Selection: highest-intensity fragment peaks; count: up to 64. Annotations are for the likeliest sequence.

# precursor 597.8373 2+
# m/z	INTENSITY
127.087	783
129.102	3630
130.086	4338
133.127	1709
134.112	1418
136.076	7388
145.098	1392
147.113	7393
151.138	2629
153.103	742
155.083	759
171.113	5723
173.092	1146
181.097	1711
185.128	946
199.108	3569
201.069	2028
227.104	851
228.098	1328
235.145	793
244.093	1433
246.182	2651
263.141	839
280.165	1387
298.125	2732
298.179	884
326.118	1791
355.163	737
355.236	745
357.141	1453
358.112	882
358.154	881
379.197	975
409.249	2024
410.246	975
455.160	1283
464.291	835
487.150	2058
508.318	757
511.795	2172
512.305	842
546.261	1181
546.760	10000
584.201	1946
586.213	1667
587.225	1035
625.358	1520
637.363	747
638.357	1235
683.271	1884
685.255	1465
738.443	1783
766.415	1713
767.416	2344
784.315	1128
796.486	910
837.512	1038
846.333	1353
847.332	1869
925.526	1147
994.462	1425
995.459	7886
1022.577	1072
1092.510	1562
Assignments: 136.076 Y immonium, 151.138 y1, 511.795 y8(2+), 133.127 y1-H2O, 134.112 y1-NH3, 145.098 a2, 925.526 y7, 173.092 b2, 1022.577 y8, 796.486 y6, 155.083 b2-H2O
Best candidate: ATPEQYQILK[Label:2H(4)] 65% / none of these 35%
Precursor neutral mass: 1193.660 Da

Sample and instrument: The sample was obtained from Homo sapiens. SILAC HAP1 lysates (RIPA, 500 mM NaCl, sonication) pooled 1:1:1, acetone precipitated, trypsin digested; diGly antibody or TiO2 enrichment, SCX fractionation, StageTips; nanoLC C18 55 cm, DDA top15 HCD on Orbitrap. Conditions of this sample: strain: HAP1; material: cells; dose: 5 µM; time: 4 hours; extract: diGly (ubiquitin remnant) peptide enrichment. Digestion was done with trypsin. Fragmentation: HCD; instrument: Q Exactive Plus.